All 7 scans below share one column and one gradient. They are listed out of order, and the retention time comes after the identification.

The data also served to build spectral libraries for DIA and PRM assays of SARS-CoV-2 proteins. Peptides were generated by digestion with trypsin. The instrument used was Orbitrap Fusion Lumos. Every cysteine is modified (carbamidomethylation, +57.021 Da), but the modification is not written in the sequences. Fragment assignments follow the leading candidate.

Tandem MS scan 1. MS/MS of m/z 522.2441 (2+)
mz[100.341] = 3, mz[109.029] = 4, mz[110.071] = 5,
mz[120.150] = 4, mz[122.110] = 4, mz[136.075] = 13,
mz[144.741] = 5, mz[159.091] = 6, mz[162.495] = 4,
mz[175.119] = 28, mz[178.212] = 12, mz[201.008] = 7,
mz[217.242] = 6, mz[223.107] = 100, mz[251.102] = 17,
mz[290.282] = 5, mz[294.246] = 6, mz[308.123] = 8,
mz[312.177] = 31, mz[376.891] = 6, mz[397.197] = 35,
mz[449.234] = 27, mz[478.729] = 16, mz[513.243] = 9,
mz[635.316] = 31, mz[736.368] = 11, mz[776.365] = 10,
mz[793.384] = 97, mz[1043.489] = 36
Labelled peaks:
* 110.071 = immonium H
* 136.075 = immonium Y
* 159.091 = immonium W
* 175.119 = y1
* 223.107 = a2
* 251.102 = b2
* 308.123 = b3
* 312.177 = y2
* 397.197 = y6++
* 449.234 = y3
* 478.729 = y7++
* 513.243 = p-H2O++
* 635.316 = y4
* 736.368 = y5
* 776.365 = y6-NH3
* 793.384 = y6
Candidate: SYGTWHHR
Chance of being right: 0.99
tR = 2.7 min

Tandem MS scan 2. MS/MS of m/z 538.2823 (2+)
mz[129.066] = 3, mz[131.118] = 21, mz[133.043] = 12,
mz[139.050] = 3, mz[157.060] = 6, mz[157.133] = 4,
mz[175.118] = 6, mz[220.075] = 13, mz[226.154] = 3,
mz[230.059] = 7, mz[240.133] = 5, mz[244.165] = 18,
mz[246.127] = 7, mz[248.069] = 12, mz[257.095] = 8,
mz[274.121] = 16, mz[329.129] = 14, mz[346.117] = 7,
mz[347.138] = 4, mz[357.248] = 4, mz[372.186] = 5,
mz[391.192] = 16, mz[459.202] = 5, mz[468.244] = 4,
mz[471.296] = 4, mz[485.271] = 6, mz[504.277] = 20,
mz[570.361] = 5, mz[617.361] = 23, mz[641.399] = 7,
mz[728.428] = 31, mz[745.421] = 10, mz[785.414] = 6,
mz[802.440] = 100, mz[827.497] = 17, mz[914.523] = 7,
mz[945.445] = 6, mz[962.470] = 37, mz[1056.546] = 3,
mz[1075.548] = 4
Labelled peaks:
* 133.043 = immonium C(cam)
* 175.118 = y1
* 246.127 = a2
* 274.121 = b2
* 346.117 = internal CGQ
* 391.192 = y3
* 459.202 = b4
* 504.277 = y4
* 617.361 = y5
* 745.421 = y6
* 785.414 = y7-NH3
* 802.440 = y7
* 945.445 = y8-NH3
* 962.470 = y8
* 1075.548 = p
Candidate: LCGQLLSER
Chance of being right: 0.99
tR = 7.3 min

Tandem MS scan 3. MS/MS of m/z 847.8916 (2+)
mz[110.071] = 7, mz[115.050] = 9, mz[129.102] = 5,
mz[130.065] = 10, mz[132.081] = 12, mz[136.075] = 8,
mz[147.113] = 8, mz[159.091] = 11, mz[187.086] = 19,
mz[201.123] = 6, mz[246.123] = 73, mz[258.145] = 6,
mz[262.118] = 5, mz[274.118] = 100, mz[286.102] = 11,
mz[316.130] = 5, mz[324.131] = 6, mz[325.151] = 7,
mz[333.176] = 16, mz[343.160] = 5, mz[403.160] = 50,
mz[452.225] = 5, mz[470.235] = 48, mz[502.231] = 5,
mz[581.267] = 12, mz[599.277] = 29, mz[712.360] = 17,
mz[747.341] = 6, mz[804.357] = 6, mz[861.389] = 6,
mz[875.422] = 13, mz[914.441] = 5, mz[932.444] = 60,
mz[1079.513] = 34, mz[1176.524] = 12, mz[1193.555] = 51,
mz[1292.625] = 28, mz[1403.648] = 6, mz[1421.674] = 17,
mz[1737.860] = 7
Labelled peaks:
* 110.071 = immonium H
* 129.102 = y1-H2O
* 136.075 = immonium Y
* 147.113 = y1
* 159.091 = immonium W
* 246.123 = a2
* 258.145 = y2-H2O
* 262.118 = internal NF
* 274.118 = b2
* 316.130 = internal WE
* 324.131 = internal EHG
* 325.151 = internal EVN-H2O
* 333.176 = y3
* 343.160 = internal EVN
* 403.160 = b3
* 452.225 = y4-H2O
* 470.235 = y4
* 502.231 = b4
* 581.267 = y5-H2O
* 599.277 = y5
* 712.360 = y6
* 875.422 = y7
* 914.441 = y8-H2O
* 932.444 = y8
* 1079.513 = y9
* 1176.524 = y10-NH3
* 1193.555 = y10
* 1292.625 = y11
* 1403.648 = y12-H2O
* 1421.674 = y12
Candidate: SWEVNFGYIEHGEK
Chance of being right: 0.99
tR = 10.9 min

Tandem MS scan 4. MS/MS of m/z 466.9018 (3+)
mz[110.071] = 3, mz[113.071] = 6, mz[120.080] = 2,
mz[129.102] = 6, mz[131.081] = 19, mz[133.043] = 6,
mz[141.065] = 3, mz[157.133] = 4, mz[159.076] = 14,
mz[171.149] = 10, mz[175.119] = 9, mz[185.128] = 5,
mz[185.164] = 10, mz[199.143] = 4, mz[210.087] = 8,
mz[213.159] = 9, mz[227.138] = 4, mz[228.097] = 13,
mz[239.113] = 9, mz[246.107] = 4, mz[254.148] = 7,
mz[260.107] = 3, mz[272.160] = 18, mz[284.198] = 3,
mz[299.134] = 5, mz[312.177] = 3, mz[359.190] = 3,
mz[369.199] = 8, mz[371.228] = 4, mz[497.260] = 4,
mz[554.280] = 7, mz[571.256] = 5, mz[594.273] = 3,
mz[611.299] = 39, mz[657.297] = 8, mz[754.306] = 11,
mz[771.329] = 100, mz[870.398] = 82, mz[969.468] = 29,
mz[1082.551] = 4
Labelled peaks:
* 110.071 = immonium H
* 131.081 = a2
* 133.043 = immonium C(cam)
* 141.065 = b2-H2O
* 157.133 = internal AL-CO
* 159.076 = b2
* 171.149 = internal VV-CO
* 175.119 = y1
* 185.128 = internal AL
* 185.164 = internal LV-CO
* 199.143 = internal VV
* 213.159 = internal LV
* 228.097 = b3-H2O
* 246.107 = b3
* 254.148 = internal SAL-H2O
* 260.107 = internal VC
* 272.160 = internal SAL
* 284.198 = internal ALV
* 299.134 = b4-H2O
* 312.177 = y2
* 359.190 = internal SSAL
* 369.199 = y3
* 371.228 = internal SALV
* 497.260 = y4
* 554.280 = y5
* 594.273 = y6-NH3
* 611.299 = y6
* 754.306 = y7-NH3
* 771.329 = y7
* 870.398 = y8
* 969.468 = y9
* 1082.551 = y10
Candidate: ASSALVVCGGQGHR
Chance of being right: 0.99
tR = 4.4 min

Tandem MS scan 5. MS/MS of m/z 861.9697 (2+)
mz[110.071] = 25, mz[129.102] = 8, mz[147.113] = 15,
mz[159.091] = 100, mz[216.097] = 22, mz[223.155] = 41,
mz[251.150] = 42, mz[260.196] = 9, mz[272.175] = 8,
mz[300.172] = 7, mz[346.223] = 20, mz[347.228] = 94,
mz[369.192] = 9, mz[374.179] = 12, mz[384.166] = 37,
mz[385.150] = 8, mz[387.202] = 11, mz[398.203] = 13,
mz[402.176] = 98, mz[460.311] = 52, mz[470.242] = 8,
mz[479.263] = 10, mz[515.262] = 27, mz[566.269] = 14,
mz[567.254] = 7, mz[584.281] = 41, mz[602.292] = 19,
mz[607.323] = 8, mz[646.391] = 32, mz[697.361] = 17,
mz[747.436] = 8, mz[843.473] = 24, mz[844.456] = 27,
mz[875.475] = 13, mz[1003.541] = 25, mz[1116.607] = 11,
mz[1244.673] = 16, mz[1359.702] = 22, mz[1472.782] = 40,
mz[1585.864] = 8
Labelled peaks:
* 110.071 = immonium H
* 223.155 = a2
* 251.150 = b2
* 346.223 = b3-H2O
* 479.263 = b4
* 607.323 = b5
* 875.475 = y7
* 1003.541 = y8
* 1116.607 = y9
* 1244.673 = y10
* 1359.702 = y11
* 1472.782 = y12
* 1585.864 = y13
Candidate: HLLDQIQTLMLQNR
Chance of being right: 0.99
tR = 14.2 min

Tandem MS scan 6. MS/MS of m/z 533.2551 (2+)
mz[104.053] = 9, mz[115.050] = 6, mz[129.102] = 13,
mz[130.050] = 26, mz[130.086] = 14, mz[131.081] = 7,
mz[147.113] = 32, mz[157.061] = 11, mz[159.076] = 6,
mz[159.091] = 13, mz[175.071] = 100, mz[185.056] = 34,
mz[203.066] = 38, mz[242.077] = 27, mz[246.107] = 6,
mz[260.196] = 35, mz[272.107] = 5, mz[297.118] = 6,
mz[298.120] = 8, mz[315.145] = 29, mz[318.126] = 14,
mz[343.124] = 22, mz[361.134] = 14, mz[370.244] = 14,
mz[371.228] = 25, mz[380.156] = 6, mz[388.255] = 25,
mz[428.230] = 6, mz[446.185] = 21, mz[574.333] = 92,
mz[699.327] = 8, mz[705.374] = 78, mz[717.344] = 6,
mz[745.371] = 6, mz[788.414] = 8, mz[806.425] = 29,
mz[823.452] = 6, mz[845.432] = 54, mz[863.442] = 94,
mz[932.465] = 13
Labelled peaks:
* 104.053 = immonium M
* 129.102 = y1-H2O
* 130.086 = y1-NH3
* 131.081 = internal GT-CO
* 147.113 = y1
* 159.076 = internal GT
* 159.091 = immonium W
* 175.071 = a2
* 185.056 = b2-H2O
* 203.066 = b2
* 242.077 = b3-H2O
* 246.107 = internal SGT
* 260.196 = y2
* 315.145 = internal WQ
* 318.126 = internal MW
* 343.124 = b4-H2O
* 361.134 = b4
* 370.244 = y3-H2O
* 371.228 = y3-NH3
* 388.255 = y3
* 428.230 = internal WQL
* 446.185 = internal MWQ
* 574.333 = y4
* 705.374 = y5
* 788.414 = y6-H2O
* 806.425 = y6
* 845.432 = y7-H2O
* 863.442 = y7
* 932.465 = y8-H2O
Candidate: DSGTMWQLK
Chance of being right: 0.99
tR = 10.2 min

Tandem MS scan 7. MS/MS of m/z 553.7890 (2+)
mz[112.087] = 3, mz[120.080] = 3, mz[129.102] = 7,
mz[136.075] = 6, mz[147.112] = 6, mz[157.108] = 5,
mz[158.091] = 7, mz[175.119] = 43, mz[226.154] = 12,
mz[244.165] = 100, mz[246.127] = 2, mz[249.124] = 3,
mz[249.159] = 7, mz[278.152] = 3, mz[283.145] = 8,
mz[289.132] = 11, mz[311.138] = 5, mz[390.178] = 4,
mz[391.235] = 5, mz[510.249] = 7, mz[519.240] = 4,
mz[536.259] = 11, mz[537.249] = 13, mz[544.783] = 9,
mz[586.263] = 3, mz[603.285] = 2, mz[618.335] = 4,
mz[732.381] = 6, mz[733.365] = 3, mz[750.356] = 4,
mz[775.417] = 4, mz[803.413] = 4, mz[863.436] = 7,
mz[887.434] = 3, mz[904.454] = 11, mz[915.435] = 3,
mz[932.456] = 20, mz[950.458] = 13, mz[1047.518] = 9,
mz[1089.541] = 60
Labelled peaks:
* 112.087 = immonium R-NH3
* 120.080 = immonium F
* 157.108 = y1-H2O
* 158.091 = y1-NH3
* 175.119 = y1
* 544.783 = p-H2O++
* 586.263 = y5-NH3
* 603.285 = y5
* 618.335 = b5
* 732.381 = b6
* 750.356 = y6
* 775.417 = a7
* 803.413 = b7
* 863.436 = y7
* 915.435 = b8-NH3
* 932.456 = b8
* 950.458 = y8
Candidate: RSLFNNAER
Chance of being right: 0.99
tR = 4.4 min